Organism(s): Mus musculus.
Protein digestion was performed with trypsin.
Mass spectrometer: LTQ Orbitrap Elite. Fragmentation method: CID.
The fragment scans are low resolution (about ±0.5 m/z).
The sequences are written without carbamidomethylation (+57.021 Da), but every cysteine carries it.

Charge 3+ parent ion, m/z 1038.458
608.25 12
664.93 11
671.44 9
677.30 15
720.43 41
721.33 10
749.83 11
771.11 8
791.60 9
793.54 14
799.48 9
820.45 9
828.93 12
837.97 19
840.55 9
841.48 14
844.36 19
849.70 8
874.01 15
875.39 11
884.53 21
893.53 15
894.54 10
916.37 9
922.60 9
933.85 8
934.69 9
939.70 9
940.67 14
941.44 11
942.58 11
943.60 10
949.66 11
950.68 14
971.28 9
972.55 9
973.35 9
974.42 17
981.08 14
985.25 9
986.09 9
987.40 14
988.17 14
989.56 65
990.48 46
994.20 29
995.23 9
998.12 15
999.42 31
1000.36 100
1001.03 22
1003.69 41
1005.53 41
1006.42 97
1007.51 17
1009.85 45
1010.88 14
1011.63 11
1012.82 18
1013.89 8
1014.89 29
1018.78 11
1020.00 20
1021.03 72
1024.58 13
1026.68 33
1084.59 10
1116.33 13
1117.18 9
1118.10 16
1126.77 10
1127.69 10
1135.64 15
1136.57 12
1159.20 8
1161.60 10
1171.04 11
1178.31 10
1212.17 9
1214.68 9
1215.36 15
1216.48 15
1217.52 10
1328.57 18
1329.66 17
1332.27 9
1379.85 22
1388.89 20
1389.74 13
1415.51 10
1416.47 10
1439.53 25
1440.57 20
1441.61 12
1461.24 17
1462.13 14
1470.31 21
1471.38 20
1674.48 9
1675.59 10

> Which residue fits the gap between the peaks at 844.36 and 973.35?
A residue mass of 129.04, that of glutamate (E), matches the observed gap of 128.99.

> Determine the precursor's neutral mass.
From (m/z − 1.00728) × 3 we get 3112.352 Da.

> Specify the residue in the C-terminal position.
R, that is, arginine.

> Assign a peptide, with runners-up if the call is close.
HQMSCDDIEVLSTGTPLQQES[Phospho]PELYR (confidence 0.99)

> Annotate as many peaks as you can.
b_10²⁺ 608.25, b_11²⁺ 664.93, y_5 677.30, y_11²⁺ 720.43, y_13²⁺ 799.48, b_15²⁺ 837.97, y_6 844.36, y_7-H3PO4 875.39, y_15²⁺ 893.53, y_7 973.35, b_8 987.40, y_17²⁺ 999.42, precursor-H3PO4³⁺ 1005.53, b_9 1116.33, b_9 iso1 1117.18, b_20²⁺ 1135.64, y_20²⁺ 1178.31, b_10 1215.36, b_11 1328.57, b_11 iso1 1329.66, b_23²⁺ 1332.27, b_24²⁺ 1388.89, b_12 1415.51, y_11 1439.53, y_11 iso1 1440.57, b_25²⁺ 1470.31

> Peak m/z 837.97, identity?
The peak at m/z 837.97 comes from b_15²⁺, that is, the first 15 residues (HQMSCDDIEVLSTGT), charge 2+.